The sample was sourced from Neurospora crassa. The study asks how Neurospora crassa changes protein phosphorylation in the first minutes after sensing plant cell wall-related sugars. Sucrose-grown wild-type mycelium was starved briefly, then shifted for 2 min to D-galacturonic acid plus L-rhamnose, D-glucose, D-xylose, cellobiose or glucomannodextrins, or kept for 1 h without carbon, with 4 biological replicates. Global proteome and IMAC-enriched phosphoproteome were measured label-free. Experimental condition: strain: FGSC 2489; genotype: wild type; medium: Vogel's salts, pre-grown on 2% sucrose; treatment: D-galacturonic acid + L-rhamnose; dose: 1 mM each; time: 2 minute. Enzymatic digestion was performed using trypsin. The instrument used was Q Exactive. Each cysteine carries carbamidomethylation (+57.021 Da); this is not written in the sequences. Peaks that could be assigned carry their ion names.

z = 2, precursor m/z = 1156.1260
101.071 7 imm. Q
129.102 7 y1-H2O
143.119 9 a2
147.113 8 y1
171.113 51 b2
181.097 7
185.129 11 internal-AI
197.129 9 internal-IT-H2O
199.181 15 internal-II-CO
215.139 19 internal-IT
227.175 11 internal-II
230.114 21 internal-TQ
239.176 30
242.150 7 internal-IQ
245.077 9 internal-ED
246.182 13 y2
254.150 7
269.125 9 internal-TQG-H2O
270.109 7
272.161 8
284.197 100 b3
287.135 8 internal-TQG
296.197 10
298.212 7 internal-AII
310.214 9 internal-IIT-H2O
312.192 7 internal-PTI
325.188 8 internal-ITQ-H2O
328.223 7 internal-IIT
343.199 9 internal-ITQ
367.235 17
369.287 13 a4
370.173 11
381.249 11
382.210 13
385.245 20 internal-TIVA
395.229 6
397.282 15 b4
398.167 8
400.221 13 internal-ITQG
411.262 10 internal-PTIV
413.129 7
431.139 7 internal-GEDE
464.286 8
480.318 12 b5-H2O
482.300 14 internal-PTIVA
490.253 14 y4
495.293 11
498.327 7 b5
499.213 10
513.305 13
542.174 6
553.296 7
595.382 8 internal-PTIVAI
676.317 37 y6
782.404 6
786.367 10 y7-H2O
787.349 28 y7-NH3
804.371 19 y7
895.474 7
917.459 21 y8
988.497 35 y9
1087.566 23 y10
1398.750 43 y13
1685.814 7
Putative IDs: {"VAIITQGTEPTIVAIQGEDEVK": 0.99}
Modifications: none | Calculated monoisotopic mass: 2310.2319 Da | Share of listed intensity explained: 77% | Backbone bonds with an ion: 13 of 21 | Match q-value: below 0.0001 | Protein match: adenosine kinase (NCU00414, Q7RYP8) | Position in protein: 364-385 | Taxon: Neurospora crassa | Precursor neutral mass: 2310.237 Da